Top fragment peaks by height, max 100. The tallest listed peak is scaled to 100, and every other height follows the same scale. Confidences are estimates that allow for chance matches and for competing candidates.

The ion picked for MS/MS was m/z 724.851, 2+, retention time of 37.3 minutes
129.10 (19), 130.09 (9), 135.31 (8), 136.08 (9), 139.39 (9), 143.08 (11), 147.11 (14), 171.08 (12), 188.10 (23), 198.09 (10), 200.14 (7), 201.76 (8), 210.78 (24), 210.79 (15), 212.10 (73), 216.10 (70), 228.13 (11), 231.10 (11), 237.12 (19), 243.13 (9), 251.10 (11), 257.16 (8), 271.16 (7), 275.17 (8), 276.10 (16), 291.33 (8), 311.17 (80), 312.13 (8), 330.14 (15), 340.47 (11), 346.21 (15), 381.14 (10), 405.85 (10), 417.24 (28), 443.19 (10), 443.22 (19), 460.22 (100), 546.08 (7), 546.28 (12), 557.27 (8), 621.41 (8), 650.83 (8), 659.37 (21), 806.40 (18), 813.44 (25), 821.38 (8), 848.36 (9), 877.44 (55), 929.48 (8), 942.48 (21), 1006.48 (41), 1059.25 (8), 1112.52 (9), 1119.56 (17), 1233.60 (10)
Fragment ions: 147.11 (y1), 275.17 (y2), 346.21 (y3), 417.24 (y4), 546.28 (y5), 659.37 (y6), 806.40 (y7), 877.44 (y8), 1006.48 (y9), 1119.56 (y10), 1233.60 (y11), 216.10 (b2), 330.14 (b3), 443.22 (b4), 129.10 (y1-18), 130.09 (y1-17), 257.16 (y2-18), 813.44 (y8-64), 942.48 (y9-64), 198.09 (b2-18), 312.13 (b3-18), 188.10 (a2)
Proposed peptide: NTNLEAM(ox)LEAAQK
Assignment confidence: very likely
Close rivals: none
Chemical formula: C59H101N17O23S
Calculated mass: 1447.6977 Da
Share of listed intensity explained: 45%
Backbone bonds with an ion: 11 of 12
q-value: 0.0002
Order not shown by the fragments: N1-T2

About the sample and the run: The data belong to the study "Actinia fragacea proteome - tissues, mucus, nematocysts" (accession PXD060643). This sample is of Actinia fragacea origin. The protease here was trypsin. The data come from Q Exactive HF.